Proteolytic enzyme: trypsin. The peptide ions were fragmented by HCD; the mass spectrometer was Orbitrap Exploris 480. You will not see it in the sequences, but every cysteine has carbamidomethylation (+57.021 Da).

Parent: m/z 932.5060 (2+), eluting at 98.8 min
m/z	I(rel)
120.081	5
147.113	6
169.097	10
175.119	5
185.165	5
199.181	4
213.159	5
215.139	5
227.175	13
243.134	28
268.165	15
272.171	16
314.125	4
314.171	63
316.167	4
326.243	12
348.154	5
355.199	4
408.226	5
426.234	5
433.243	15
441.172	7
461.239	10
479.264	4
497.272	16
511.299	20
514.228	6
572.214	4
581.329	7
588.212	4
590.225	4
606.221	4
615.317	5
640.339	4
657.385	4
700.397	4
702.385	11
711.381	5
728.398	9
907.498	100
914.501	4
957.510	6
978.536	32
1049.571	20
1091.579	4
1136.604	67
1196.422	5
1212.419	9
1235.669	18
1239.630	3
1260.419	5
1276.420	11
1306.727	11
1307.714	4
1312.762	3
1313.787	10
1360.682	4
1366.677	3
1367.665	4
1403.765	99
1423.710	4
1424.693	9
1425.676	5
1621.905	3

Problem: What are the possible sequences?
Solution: IEAFPAVSAAPVAEPAAPR
Probability correct: 0.99

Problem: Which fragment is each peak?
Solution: 175.119 is y(1), 272.171 is y(2), 511.299 is y(5), 640.339 is y(6), 711.381 is y(7), 907.498 is y(9), 978.536 is y(10), 1049.571 is y(11), 1136.604 is y(12), 1235.669 is y(13), 1403.765 is y(15), 702.385 is y(15)²⁺, 243.134 is b(2), 314.171 is b(3), 461.239 is b(4), 728.398 is b(7), 957.510 is b(10), 215.139 is a(2), 433.243 is a(4), 700.397 is a(7), 169.097 is internal PA, 268.165 is internal PAV, 316.167 is internal AFP, 348.154 is internal EAF, 355.199 is internal PAVS, 426.234 is internal PAVSA, 497.272 is internal PAVSAA, 120.081 is Imm-F

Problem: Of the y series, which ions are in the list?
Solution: y1, y2, y5, y6, y7, y9, y10, y11, y12, y13 and y15.

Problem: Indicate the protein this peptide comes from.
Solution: Protease (RL1877, Q1MI39, Rhizobium johnstonii), residues 343 to 361 (other genes whose proteins hold it: 1).

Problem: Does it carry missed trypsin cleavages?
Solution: There are none.

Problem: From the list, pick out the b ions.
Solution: b2, b3, b4, b7 and b10.